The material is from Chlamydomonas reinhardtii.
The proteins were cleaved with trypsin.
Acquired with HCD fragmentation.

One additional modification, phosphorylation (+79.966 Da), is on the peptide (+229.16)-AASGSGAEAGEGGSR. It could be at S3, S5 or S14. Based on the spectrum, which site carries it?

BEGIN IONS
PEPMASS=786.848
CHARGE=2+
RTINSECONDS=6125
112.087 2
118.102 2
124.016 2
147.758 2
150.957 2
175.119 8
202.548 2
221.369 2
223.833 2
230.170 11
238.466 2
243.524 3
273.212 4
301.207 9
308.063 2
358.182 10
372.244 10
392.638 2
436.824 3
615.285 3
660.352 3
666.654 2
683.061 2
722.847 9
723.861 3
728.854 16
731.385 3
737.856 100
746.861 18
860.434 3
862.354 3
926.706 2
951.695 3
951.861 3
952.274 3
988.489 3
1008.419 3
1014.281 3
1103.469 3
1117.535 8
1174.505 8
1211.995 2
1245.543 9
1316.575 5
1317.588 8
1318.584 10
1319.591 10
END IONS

Result: site S14, (+229.16)-AASGSGAEAGEGGS(+79.97)R. Ion(s) b6 at 660.352, b10 at 988.489 and b11 at 1117.535: match for S14, no match for S5. b6 at 660.352, b10 at 988.489 and b11 at 1117.535: consistent with S14, not with S3.

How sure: 99%
Fragment ions: 175.119 (y1), 301.207 (b1), 372.244 (b2), 660.352 (b6), 731.385 (b7), 860.434 (b8), 988.489 (b10), 1117.535 (b11), 358.182 (y4-H3PO4), 615.285 (y7-H3PO4), 1103.469 (y13-H3PO4), 1174.505 (y14-H3PO4), 273.212 (a1), 737.856 (prec-H3PO4^2+), 112.087 (immonium R-NH3), 230.170 (tag ion)